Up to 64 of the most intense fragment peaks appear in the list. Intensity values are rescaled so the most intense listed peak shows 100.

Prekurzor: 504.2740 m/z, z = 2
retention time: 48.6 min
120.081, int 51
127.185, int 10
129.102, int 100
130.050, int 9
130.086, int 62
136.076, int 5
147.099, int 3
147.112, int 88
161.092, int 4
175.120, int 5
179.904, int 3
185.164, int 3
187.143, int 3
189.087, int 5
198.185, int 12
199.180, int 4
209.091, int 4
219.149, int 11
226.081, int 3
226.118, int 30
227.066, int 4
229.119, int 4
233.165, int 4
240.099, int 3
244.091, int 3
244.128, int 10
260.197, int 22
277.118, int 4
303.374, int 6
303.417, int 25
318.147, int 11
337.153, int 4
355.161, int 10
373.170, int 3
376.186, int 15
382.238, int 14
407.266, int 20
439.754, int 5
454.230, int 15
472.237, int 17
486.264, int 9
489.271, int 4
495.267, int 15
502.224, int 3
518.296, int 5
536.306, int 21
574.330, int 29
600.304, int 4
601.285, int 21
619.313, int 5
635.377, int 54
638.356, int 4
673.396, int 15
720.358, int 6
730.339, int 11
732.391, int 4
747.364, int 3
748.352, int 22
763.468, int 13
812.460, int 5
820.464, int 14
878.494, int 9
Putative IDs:
1. EKDEVFIK, probability 55%
2. EKDVEFIK, probability 25%
3. EDKEVFIK, probability 15%
Ions assigned (best match):
120.081, int 51 F immonium
127.185, int 10 ?
129.102, int 100 y1-H2O
130.050, int 9 ?
130.086, int 62 y1-NH3
136.076, int 5 ?
147.099, int 3 ?
147.112, int 88 y1
161.092, int 4 ?
175.120, int 5 ?
179.904, int 3 ?
185.164, int 3 ?
187.143, int 3 ?
189.087, int 5 ?
198.185, int 12 ?
199.180, int 4 ?
209.091, int 4 ?
219.149, int 11 ?
226.081, int 3 ?
226.118, int 30 ?
227.066, int 4 ?
229.119, int 4 internal EV
233.165, int 4 ?
240.099, int 3 ?
244.091, int 3 ?
244.128, int 10 internal KD
260.197, int 22 y2
277.118, int 4 ?
303.374, int 6 ?
303.417, int 25 ?
318.147, int 11 ?
337.153, int 4 ?
355.161, int 10 b3-H2O
373.170, int 3 b3
376.186, int 15 internal EVF
382.238, int 14 ?
407.266, int 20 y3
439.754, int 5 y7++
454.230, int 15 ?
472.237, int 17 internal KDEV
486.264, int 9 ?
489.271, int 4 internal EVFI
495.267, int 15 precursor-H2O++
502.224, int 3 ?
518.296, int 5 ?
536.306, int 21 ?
574.330, int 29 ?
600.304, int 4 ?
601.285, int 21 b5
619.313, int 5 ?
635.377, int 54 y5
638.356, int 4 ?
673.396, int 15 ?
720.358, int 6 a6
730.339, int 11 b6-H2O
732.391, int 4 y6-H2O
747.364, int 3 ?
748.352, int 22 b6
763.468, int 13 ?
812.460, int 5 ?
820.464, int 14 ?
878.494, int 9 y7

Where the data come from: Protein digestion was performed with trypsin. Fragmentation mode: HCD.